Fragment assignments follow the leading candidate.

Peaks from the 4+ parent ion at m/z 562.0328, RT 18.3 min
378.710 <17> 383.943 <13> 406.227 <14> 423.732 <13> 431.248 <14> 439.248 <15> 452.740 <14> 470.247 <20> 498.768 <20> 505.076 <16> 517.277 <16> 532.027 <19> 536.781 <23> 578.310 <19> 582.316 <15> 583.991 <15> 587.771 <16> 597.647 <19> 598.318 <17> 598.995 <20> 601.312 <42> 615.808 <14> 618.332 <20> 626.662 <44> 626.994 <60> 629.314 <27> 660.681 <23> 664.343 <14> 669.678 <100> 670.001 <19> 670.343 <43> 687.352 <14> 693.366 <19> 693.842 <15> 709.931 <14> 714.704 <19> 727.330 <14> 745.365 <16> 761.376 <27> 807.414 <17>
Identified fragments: 669.68 b20+++, 626.99 b19+++ isotope, 626.66 b19+++, 629.31 b12++, 498.77 b10-H2O++, 693.37 b13++, 727.33 b7-NH3
Possible peptides:
1) GEDKSNIKAAWGKIGGHGAEYG	tentative

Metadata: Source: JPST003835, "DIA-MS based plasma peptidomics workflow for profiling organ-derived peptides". The sample derives from Mus musculus. Conditions of this sample: material: liver; extract: endogenous peptide extract. No enzymatic digestion preceded the measurement of these peptides. Recorded on timsTOF HT.